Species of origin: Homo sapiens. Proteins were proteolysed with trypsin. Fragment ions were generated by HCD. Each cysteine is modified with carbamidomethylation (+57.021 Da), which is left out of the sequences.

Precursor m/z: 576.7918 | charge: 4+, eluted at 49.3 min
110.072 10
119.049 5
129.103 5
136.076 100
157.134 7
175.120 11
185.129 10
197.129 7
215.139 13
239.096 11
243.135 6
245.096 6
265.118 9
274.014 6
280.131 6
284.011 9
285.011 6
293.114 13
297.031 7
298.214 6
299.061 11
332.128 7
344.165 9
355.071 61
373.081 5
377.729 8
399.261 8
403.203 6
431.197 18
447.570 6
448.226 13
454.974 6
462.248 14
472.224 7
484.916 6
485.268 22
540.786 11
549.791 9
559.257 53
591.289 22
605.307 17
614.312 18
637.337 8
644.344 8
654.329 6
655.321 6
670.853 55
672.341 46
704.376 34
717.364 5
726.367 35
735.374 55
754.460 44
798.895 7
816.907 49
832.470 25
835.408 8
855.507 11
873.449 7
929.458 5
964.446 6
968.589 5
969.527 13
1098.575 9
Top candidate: SPM[+15.9949]VQIYELEEHKIETWR, probability 0.98
PTMs: oxidation on M3 | Calculated monoisotopic mass: 2303.1256 Da | Precursor error: +5.4 ppm | Intensity explained: 72% | Bonds covered: 14 of 17 | From protein: 5'-AMP-activated protein kinase subunit gamma-2 (PRKAG2, Q9UGJ0) | Residues: 333-350 | Protein's organism: Homo sapiens | Precursor neutral mass: 2303.138 Da | Residues the ladder does not order: S1-M3, T16-W17
What each peak is:
| m/z | ion |
|---|---|
| 175.120 | y1 |
| 462.248 | y3 |
| 591.289 | y4 |
| 704.376 | y5 |
| 832.470 | y6 |
| 969.527 | y7 |
| 485.268 | y7²⁺ |
| 1098.575 | y8 |
| 549.791 | y8²⁺ |
| 614.312 | y9²⁺ |
| 670.853 | y10²⁺ |
| 447.570 | y10³⁺ |
| 735.374 | y11²⁺ |
| 816.907 | y12²⁺ |
| 873.449 | y13²⁺ |
| 332.128 | b3 |
| 431.197 | b4 |
| 559.257 | b5 |
| 672.341 | b6 |
| 835.408 | b7 |
| 964.446 | b8 |
| 540.786 | y8-H2O²⁺ |
| 605.307 | y9-H2O²⁺ |
| 726.367 | y11-H2O²⁺ |
| 654.329 | b6-H2O |
| 403.203 | a4 |
| 644.344 | a6 |
| 215.139 | int. EL-CO |
| 243.135 | int. EL |
| 245.096 | int. PM[+15.9949] |
| 265.118 | int. YE-CO |
| 293.114 | int. YE |
| 344.165 | int. PM[+15.9949]V |
| 472.224 | int. PM[+15.9949]VQ |
| 110.072 | H immonium |
| 136.076 | Y immonium |